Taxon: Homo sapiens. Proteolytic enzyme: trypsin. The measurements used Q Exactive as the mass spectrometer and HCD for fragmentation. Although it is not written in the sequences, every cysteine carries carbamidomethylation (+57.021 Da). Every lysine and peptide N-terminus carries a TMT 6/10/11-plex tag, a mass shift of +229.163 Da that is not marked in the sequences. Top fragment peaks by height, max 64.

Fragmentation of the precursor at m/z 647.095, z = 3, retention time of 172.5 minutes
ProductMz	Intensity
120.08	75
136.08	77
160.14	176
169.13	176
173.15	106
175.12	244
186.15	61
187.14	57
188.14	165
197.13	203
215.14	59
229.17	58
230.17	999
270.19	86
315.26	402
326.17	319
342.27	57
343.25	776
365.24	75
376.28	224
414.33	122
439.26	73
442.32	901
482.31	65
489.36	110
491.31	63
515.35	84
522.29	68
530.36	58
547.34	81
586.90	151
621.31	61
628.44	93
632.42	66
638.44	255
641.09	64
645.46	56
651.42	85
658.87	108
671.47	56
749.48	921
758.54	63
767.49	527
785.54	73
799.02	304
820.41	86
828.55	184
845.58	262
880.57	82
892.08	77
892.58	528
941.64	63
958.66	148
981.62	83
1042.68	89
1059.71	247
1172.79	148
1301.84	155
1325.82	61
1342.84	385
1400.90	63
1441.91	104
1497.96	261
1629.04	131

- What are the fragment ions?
  169.13 int. VP-CO | 175.12 y1 | 187.14 int. IT-CO | 197.13 int. VP | 215.14 int. IT | 230.17 cleaved tag | 315.26 a1 | 326.17 int. PVE | 343.25 b1 | 414.33 a2 | 439.26 int. PVEI | 442.32 b2 | 515.35 y2-NH3 | 530.36 y7²⁺ | 586.90 y8²⁺ | 628.44 y3-NH3 | 638.44 b4 | 641.09 p-H2O³⁺ | 645.46 y3 | 651.42 y9²⁺ | 671.47 int. SLLK | 749.48 y11²⁺ | 758.54 y4 | 767.49 b5 | 799.02 y12²⁺ | 828.55 y5-NH3 | 845.58 y5 | 880.57 b6 | 941.64 y6-NH3 | 958.66 y6 | 981.62 b7 | 1042.68 y7-NH3 | 1059.71 y7 | 1172.79 y8 | 1301.84 y9 | 1400.90 y10 | 1497.96 y11

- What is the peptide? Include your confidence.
  IVPVEITISLLKR (confident)

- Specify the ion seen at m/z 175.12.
  The signal at m/z 175.12 is annotated y1: the last residue (R), charge 1+.

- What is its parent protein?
  UMP-CMP kinase (CMPK1, P30085), residues 62 to 74.

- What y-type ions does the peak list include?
  y1, y3, y4, y5, y6, y7, y8, y9, y10, y11 and y12.